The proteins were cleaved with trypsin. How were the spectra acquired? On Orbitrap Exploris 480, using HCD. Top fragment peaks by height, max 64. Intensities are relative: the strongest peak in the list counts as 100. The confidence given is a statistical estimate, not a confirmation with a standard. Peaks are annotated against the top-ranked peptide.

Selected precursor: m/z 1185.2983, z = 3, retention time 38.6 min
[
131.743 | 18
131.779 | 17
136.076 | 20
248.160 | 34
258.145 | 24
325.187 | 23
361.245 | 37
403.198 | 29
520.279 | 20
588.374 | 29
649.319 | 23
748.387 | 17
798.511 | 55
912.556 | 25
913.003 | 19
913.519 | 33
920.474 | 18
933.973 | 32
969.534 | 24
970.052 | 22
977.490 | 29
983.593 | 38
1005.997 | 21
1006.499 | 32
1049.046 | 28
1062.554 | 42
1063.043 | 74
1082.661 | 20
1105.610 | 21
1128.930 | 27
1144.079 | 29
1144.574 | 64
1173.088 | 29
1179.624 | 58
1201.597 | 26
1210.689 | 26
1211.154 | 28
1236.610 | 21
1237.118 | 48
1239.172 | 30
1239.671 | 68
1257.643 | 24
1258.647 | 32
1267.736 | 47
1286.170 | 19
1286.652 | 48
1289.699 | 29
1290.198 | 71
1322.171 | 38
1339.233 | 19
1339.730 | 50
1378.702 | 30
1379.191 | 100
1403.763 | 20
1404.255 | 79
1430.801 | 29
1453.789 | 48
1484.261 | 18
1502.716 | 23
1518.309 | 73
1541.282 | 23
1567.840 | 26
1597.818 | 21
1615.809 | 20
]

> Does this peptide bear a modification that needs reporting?
No.

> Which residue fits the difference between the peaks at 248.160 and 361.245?
Between the peaks lies a gap of 113.085, matching leucine or isoleucine (L/I), for which the residue mass is 113.084.

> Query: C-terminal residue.
It is lysine (K).

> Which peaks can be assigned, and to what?
| m/z | ion |
|---|---|
| 136.076 | imm. Y |
| 248.160 | y_2 |
| 258.145 | b_3 |
| 325.187 | internal NPI |
| 361.245 | y_3 |
| 403.198 | b_4-H2O |
| 520.279 | b_5 |
| 588.374 | y_5 |
| 649.319 | b_6 |
| 748.387 | b_7 |
| 798.511 | y_7 |
| 912.556 | y_8 |
| 913.003 | y_18 2+ |
| 933.973 | b_17 2+ |
| 969.534 | y_19 2+ |
| 977.490 | b_18 2+ |
| 983.593 | y_9 |
| 1005.997 | b_19 2+ |
| 1006.499 | b_19 2+ M+1 |
| 1062.554 | b_20 2+ |
| 1082.661 | y_10 |
| 1144.079 | b_21 2+ |
| 1144.574 | b_21 2+ M+1 |
| 1179.624 | precursor-NH3 3+ |
| 1236.610 | b_24 2+ |
| 1237.118 | b_24 2+ M+1 |
| 1239.172 | y_24 2+ |
| 1239.671 | y_24 2+ M+1 |
| 1267.736 | y_13 |
| 1286.170 | b_25 2+ |
| 1289.699 | y_25 2+ |
| 1290.198 | y_25 2+ M+1 |
| 1339.233 | y_26 2+ |
| 1339.730 | y_26 2+ M+1 |
| 1378.702 | b_27 2+ |
| 1403.763 | y_27 2+ |
| 1430.801 | y_14 |

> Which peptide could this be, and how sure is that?
#1 GLSYVEVEVTGPNRDLHSGLYGGAVANPINILTK (confident, 99%)

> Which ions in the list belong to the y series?
y2, y3, y5, y7, y8, y9, y10, y13, y14, y18, y19, y24, y25, y26 and y27.

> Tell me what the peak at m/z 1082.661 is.
Peak m/z 1082.661 -> y_10: the last 10 residues (VANPINILTK), charge 1+.